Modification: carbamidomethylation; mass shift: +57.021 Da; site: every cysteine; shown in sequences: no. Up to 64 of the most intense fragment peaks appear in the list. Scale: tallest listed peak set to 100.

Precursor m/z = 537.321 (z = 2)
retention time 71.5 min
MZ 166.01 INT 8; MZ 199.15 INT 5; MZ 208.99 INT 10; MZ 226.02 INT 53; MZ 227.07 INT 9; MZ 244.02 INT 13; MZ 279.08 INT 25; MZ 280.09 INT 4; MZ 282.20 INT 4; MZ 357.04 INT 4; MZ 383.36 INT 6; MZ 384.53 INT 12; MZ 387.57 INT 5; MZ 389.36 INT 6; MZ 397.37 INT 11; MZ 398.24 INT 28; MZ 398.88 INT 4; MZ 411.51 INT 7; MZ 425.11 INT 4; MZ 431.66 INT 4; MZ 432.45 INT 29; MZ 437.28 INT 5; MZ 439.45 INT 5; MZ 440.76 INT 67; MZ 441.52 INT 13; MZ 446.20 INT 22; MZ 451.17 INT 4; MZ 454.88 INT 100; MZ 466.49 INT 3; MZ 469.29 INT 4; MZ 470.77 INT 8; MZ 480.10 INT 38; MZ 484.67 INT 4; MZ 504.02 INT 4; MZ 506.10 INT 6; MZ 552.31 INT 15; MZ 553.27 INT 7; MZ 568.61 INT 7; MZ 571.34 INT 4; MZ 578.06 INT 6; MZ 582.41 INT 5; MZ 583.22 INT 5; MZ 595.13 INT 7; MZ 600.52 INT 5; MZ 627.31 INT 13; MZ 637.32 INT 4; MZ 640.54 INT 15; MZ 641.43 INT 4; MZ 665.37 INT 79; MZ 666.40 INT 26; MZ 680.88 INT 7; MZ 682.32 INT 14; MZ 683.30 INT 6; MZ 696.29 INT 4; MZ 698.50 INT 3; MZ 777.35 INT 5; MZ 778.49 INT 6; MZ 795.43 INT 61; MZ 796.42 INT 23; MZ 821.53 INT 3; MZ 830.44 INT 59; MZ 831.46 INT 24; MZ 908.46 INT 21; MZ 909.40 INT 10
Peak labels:
| m/z | ion |
|---|---|
| 166.01 | y(1) +F |
| 279.08 | y(2) +I |
| 830.44 | y(7) |
| 480.10 | y(8)^2 +K |
| 244.02 | b(2) +DK |
| 469.29 | b(4) +PK |
| 583.22 | b(5) +N |
| 682.32 | b(6) +V |
| 795.43 | b(7) +L |
| 398.24 | b(7)^2 |
| 908.46 | b(8) +I |
| 454.88 | b(8)^2 |
| 226.02 | b(2)-H2O |
| 451.17 | b(4)-H2O |
| 777.35 | b(7)-H2O |
| 683.30 | b(6)+i |
| 796.42 | b(7)+i |
| 831.46 | y(7)+i |
| 909.40 | b(8)+i |
Plausible peptides:
1) DKPKNVLIF (confidence 99%)
Formula: C51H84N12O13
Calculated monoisotopic mass: 1072.6281 Da
Bonds covered: 7 of 8
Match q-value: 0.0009
Source protein: Ribosome-associated molecular chaperone sks2 (sks2, Q10284)
Position in protein: 192-200
Protein's organism: Schizosaccharomyces pombe
Observed mass: 1072.627 Da
Order not fixed by the main ion series: P3-K4

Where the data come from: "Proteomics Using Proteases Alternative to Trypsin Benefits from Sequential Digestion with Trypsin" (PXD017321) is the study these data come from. Sample source (organism): Schizosaccharomyces pombe OY26. Experimental condition: strain: oy26; material: whole cell lysate; extract: in-gel digest with AspN. Cleavage enzyme: Asp-N. Setup: LTQ Orbitrap Elite, CID. Fragment masses are of low resolution, good to about 0.5 m/z.